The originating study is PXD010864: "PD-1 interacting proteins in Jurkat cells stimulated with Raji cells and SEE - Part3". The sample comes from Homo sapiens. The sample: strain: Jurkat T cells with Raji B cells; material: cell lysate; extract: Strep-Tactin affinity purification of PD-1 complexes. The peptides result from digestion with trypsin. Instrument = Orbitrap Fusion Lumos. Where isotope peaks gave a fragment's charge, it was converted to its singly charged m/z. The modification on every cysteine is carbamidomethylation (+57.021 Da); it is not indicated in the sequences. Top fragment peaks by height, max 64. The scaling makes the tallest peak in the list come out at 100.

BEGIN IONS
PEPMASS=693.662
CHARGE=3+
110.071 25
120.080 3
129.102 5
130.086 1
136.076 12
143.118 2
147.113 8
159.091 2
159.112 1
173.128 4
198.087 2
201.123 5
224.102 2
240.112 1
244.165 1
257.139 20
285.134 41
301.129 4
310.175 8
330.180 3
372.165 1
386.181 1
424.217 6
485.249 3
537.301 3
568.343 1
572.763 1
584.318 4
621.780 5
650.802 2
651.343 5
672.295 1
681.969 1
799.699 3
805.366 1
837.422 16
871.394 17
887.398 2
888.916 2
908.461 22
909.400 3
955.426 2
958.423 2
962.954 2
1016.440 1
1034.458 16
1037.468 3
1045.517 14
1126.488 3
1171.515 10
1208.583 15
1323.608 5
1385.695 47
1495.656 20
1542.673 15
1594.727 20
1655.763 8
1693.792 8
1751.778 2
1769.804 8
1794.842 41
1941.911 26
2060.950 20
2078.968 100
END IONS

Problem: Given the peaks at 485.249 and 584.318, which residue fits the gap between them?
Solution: For a gap of 99.069, the match is valine (V), with residue mass 99.068.

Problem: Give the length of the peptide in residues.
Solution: Its length is 17 residues.

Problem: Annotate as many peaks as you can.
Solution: 147.113 = y1; 310.175 = y2; 424.217 = y3; 537.301 = y4; 651.343 = y5; 837.422 = y6; 908.461 = y7; 1045.517 = y8; 1208.583 = y9; 1323.608 = y10; 1495.656 = y12; 1594.727 = y13; 1693.792 = y14; 1794.842 = y15; 1941.911 = y16; 285.134 = b2; 386.181 = b3; 485.249 = b4; 584.318 = b5; 871.394 = b8; 1034.458 = b9; 1171.515 = b10; 621.780 = b11++; 1542.673 = b13; 1655.763 = b14; 1769.804 = b15; 129.102 = y1-H2O; 130.086 = y1-NH3; 888.916 = y15-H2O++; 962.954 = y16-NH3++; 1016.440 = b9-H2O; 1751.778 = b15-H2O; 958.423 = b16-NH3++; 257.139 = a2; 2078.968 = precursor; 173.128 = int TV-CO; 201.123 = int TV; 301.129 = int YH; 372.165 = int YHA; 110.071 = imm. H; 120.080 = imm. F; 136.076 = imm. Y; 159.091 = imm. W

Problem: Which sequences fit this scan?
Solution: HFTVVGDDYHAWNINYK
P(correct): 0.99

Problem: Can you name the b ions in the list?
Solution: b2, b3, b4, b5, b8, b9, b10, b11, b13, b14 and b15.

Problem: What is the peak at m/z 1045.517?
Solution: For m/z 1045.517, the assignment is y8: the last 8 residues (HAWNINYK), charge 1+.